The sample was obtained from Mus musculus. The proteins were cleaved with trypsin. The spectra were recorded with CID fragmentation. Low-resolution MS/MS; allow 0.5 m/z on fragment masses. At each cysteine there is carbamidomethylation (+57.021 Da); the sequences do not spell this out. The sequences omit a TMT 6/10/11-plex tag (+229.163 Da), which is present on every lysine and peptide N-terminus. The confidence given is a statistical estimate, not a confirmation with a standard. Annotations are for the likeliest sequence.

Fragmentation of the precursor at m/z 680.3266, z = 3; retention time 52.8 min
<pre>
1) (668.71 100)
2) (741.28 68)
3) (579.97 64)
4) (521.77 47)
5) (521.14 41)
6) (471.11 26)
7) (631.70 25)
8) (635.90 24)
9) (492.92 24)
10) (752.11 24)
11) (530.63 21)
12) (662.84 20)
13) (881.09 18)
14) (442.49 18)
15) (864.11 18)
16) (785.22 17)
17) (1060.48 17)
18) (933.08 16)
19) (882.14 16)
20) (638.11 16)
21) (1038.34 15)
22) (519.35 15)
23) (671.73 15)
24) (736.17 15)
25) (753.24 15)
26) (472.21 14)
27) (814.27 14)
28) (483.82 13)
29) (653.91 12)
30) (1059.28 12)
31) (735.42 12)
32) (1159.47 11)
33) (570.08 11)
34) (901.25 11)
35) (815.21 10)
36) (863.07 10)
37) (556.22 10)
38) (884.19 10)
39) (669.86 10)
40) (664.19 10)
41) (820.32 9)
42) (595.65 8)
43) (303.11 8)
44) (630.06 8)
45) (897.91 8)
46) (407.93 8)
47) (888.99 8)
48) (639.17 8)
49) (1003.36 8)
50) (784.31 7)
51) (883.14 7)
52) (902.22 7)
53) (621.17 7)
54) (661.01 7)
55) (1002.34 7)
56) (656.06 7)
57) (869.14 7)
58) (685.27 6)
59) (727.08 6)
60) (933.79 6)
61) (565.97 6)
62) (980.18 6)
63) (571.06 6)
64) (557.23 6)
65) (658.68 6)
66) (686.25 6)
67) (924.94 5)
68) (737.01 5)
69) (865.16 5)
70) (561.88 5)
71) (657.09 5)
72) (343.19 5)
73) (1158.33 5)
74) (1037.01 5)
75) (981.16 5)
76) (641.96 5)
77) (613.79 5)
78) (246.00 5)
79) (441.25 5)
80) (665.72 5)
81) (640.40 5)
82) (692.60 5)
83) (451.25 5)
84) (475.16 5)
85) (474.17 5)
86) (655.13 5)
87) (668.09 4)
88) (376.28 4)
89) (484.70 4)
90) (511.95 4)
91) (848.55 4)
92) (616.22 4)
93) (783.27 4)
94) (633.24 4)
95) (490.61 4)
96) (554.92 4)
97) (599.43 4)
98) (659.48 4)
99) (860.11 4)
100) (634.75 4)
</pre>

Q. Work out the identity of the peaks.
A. 246.00 is y2, 303.11 is y3, 471.11 is y5, 490.61 is y9^2+, 519.35 is y10^2+, 521.14 is b8-H2O^2+ or y11-H3PO4^2+, 530.63 is b8^2+, 556.22 is b3, 570.08 is y11^2+, 579.97 is b9^2+, 638.11 is y6, 639.17 is y6 isotope, 668.71 is y13-H2O^2+, 685.27 is b4, 752.11 is y7, 753.24 is y7 isotope, 783.27 is y8-H3PO4, 785.22 is b12^2+, 814.27 is b5, 881.09 is y8, 884.19 is b16-H3PO4^2+ or b6-NH3, 901.25 is b6, 902.22 is b6 isotope, 933.08 is b16^2+, 980.18 is y9, 1002.34 is b7, 1059.28 is b8, 1158.33 is b9

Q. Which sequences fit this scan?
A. VNLEESTGVENS[Phospho]PAGAR 0.99

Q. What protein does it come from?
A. Sec1 family domain-containing protein 1 (Scfd1, Q8BRF7), residues 289 to 305.

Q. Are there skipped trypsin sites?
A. Zero missed sites.

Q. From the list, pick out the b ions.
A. b3, b4, b5, b6, b7, b8, b9, b12 and b16.